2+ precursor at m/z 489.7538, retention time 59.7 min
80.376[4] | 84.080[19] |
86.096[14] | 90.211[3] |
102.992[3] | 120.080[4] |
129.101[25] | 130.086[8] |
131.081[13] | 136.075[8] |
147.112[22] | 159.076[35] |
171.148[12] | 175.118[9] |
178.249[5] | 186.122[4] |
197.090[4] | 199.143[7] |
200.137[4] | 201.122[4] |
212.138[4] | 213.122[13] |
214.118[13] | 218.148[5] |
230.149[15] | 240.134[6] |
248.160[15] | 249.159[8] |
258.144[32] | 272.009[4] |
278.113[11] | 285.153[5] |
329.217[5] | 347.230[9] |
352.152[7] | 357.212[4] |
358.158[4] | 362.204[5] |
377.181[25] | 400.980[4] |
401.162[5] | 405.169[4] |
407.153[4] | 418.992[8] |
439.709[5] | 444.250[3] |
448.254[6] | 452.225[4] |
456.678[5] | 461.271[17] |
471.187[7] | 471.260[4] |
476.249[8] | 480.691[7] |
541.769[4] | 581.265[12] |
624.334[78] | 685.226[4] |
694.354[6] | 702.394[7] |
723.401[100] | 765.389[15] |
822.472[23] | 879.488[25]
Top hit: VNALEYNR 90%
Modifications: none
Calculated monoisotopic mass: 977.4930 Da
Mass error: +0.0 ppm
Cleavages seen: 5 of 7
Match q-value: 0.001
Observed mass: 977.493 Da
Annotated peaks:
* 765.389 = y6
* 86.096 = L/I immonium
* 214.118 = b2
* 581.265 = y4
* 175.118 = y1
* 136.075 = Y immonium
* 694.354 = y5
* 285.153 = b3
* 197.090 = b2-NH3
* 452.225 = y3
* 186.122 = a2

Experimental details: Experimental condition: organism: Saccharomyces cerevisiae. Digestion of the proteins employed trypsin. Fragmentation type: HCD.